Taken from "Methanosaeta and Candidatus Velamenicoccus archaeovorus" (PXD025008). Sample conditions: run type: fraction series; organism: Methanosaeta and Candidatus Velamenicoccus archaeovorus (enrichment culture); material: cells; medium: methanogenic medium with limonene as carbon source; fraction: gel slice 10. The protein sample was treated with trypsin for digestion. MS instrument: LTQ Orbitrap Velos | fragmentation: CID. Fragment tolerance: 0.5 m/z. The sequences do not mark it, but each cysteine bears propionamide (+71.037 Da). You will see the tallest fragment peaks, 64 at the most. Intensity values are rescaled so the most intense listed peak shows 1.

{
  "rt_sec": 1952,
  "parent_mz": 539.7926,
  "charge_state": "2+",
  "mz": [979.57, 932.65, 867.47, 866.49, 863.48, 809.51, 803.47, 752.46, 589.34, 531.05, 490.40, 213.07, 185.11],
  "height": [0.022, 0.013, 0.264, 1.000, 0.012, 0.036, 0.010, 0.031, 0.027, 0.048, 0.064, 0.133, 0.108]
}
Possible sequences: {"VIGGYDVVEK": "99%"}
Backbone bonds with an ion: 7 of 9
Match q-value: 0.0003
Measured neutral mass: 1077.571 Da
Order not fixed by the main ion series: D6-V8
What each peak is: a2 = 185.11 | b2 = 213.07 | p-H2O 2+ = 531.05 | y5 = 589.34 | y6 = 752.46 | b8 = 803.47 | y7 = 809.51 | y8 = 866.49 | y8 isotope = 867.47 | b9 = 932.65 | y9 = 979.57